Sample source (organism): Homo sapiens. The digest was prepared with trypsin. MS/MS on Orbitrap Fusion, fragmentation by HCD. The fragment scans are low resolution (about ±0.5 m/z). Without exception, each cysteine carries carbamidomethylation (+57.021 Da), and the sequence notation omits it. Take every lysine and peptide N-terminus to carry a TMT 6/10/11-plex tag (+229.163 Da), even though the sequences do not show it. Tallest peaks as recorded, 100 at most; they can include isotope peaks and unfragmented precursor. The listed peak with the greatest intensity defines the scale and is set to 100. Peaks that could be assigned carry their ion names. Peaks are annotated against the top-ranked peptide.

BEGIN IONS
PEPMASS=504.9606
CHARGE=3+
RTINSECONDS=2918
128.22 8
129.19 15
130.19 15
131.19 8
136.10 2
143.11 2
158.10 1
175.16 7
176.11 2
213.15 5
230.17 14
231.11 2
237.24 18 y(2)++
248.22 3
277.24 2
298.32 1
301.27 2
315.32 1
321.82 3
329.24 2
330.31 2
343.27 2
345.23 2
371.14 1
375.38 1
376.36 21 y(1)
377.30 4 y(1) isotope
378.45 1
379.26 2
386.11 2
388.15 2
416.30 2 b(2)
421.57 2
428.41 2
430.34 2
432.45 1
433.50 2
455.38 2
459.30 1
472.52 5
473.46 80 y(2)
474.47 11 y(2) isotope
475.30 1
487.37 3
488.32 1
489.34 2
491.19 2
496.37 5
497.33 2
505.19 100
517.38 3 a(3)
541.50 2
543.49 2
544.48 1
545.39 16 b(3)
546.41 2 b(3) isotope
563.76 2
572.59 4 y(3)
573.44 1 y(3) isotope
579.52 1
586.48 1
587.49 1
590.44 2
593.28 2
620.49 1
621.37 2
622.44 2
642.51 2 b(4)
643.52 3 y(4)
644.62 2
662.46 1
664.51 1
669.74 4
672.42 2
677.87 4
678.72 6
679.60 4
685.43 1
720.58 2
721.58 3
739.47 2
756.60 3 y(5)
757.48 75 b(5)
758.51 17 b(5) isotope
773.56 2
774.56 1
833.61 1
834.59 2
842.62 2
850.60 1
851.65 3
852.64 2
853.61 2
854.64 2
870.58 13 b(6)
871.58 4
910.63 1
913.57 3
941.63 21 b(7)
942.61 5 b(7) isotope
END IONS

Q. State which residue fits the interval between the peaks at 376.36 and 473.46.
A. Spacing 97.10 -> proline (P), residue mass 97.05.

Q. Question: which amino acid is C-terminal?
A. Lysine, written K.

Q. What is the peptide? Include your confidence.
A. {"GEEPDIAVPK": "firm, 99%"}

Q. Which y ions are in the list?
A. y1, y2, y3, y4 and y5.